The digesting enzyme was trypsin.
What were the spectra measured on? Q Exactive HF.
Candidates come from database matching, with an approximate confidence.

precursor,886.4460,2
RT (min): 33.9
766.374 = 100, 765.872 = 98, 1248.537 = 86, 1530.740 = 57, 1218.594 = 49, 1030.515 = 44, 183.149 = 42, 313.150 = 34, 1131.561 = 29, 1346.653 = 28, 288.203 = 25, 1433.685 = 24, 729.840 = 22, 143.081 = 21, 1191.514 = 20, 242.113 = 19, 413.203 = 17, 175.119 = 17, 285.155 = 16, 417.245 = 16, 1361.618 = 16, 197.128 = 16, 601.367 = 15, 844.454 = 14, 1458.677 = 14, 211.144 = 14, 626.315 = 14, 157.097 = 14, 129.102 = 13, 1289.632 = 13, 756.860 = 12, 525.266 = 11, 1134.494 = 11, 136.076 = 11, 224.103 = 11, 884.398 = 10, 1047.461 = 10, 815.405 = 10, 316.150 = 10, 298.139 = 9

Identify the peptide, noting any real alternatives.
AAVPSGASTGENEALELR
Probability: 0.99

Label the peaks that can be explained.
143.081 = b2+ | 175.119 = y1+ | 197.128 = VP internal | 224.103 = PSG-H2O internal | 242.113 = PSG internal | 288.203 = y2+ | 313.150 = PSGA internal | 417.245 = y3+ | 601.367 = y5+ | 756.860 = y15-H2O++ | 765.872 = y15++ | 766.374 = y15++ 13C | 815.405 = y16++ | 844.454 = y7+ | 1030.515 = y9+ | 1131.561 = y10+ | 1218.594 = y11+ | 1289.632 = y12+ | 1346.653 = y13+ | 1433.685 = y14+ | 1530.740 = y15+

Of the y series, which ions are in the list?
y1, y2, y3, y5, y7, y9, y10, y11, y12, y13, y14, y15 and y16.